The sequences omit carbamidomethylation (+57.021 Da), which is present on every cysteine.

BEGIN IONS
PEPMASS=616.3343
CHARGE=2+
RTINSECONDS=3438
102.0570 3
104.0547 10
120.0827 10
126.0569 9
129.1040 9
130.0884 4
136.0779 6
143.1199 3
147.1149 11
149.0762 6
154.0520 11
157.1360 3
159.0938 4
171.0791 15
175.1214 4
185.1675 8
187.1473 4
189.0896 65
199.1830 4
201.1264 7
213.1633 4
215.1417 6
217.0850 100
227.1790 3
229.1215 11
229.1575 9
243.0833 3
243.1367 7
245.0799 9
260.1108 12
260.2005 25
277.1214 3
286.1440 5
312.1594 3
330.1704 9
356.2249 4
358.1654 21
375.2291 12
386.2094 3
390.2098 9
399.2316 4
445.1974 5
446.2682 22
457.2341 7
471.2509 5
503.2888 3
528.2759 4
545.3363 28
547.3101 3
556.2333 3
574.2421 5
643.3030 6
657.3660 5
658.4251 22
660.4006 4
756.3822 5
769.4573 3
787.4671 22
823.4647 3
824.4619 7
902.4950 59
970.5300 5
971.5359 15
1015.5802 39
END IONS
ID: SEIDEIVADLK (confidence 99%)
Modified residues: none | Monoisotopic mass: 1230.6343 Da | Backbone bonds with an ion: 9 of 10 | From protein: DNA phosphorothioation-dependent restriction protein DptG (dptG, A0A1D2LJZ5) | Taxon: Brochothrix thermosphacta
Ion assignments: 217.09 [b(2)], 189.09 [a(2)], 902.50 [y(8)], 1015.58 [y(9)], 545.34 [y(5)], 260.20 [y(2)], 446.27 [y(4)], 658.43 [y(6)], 787.47 [y(7)], 358.17 [int(EID)], 375.23 [y(3)], 229.12 [int(ID)], 147.11 [y(1)], 330.17 [b(3)], 129.10 [y(1)-H2O], 245.08 [int(DE)], 185.17 [int(IV-CO)], 243.14 [int(EI)], 201.13 [int(ID-CO)], 457.23 [int(DEIV)], 215.14 [int(EI-CO)], 574.24 [b(5)], 471.25 [int(IDEI)], 445.20 [b(4)], 286.14 [int(VAD)], 399.23 [int(IVAD)], 130.09 [y(1)-NH3], 213.16 [int(IV)], 312.16 [b(3)-H2O], 769.46 [y(7)-H2O], 556.23 [b(5)-H2O], 102.06 [immonium E]

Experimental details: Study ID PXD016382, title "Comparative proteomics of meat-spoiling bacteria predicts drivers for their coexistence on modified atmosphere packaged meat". The sample: material: bacterial cells; medium: meat simulation medium; time: exponential growth phase. The digestion used trypsin. Fragmentation by HCD; spectra measured on Q Exactive HF-X.